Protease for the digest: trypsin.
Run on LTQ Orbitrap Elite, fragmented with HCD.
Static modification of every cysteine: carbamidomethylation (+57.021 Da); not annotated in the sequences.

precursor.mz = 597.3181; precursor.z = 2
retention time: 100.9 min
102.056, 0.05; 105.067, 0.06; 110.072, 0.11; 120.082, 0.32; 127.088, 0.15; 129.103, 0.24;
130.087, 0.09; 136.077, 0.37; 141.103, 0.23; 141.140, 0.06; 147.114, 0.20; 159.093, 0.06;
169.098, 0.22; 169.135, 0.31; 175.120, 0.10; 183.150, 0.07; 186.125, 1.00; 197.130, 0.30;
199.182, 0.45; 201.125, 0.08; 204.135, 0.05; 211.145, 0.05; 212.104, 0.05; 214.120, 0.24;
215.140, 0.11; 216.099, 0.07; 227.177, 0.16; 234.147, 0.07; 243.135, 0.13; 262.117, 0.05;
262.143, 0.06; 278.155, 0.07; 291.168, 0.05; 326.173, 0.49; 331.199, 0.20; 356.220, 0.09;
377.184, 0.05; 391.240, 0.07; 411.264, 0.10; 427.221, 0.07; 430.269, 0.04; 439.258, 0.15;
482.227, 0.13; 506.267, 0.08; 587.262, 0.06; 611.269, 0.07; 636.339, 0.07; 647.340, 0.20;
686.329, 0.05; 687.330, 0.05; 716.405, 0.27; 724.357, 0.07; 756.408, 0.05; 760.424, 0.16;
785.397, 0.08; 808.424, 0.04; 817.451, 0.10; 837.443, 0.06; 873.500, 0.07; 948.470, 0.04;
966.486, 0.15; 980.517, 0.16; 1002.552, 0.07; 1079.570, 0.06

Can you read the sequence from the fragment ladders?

Precursor m/z 597.3181, charge 2+, neutral mass 1192.622 Da.

y series (read from the C-terminus; start 19.018, water plus a proton):
y1 147.114: +128.096 = K
y2 278.155: +131.041 = M
y3 391.240: +113.085 = L/I
y4 506.267: +115.027 = D
y6 716.405: +210.138 = a gap that may be L/I + P (this step gives no order)
y7 817.451: +101.046 = T
y8 980.517: +163.066 = Y
The whole peptide (MH+) lies 213.11 above the last y ion, matching a gap that may be G + R, or N + V (this step gives no order)

b ladder (N-terminus first), start = proton (1.007):
b2 214.120: +213.113 = a gap that may be G + R, or N + V (this step gives no order)
b3 377.184: +163.064 = Y

Partial sequence: [213.113 Da]YT[210.138 Da]DLMK. L is written for L/I.

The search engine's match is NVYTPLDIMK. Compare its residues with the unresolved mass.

213.113 = NV (calculated 213.111)
210.138 = PL (calculated 210.137)
Whole peptide: calculated 1192.616 Da, measured 1192.622.

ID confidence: 99%
Assignments: y1-H2O = 129.103, y1-NH3 = 130.087, imm. Y = 136.077, y1 = 147.114, a2 = 186.125, b2 = 214.120, y2 = 278.155, PLD internal = 326.173, b3 = 377.184, y3 = 391.240, TPLD internal = 427.221, PLDI internal = 439.258, y4 = 506.267, y6 = 716.405, y7 = 817.451, y8 = 980.517
Probable second peptide in the scan: IIELLEGYDK [z=2] - b2 = 227.177, y2 = 262.143, b3 = 356.220, y4 = 482.227, y5 = 611.269, y6 = 724.357, y7 = 837.443, y8 = 966.486, y9 = 1079.570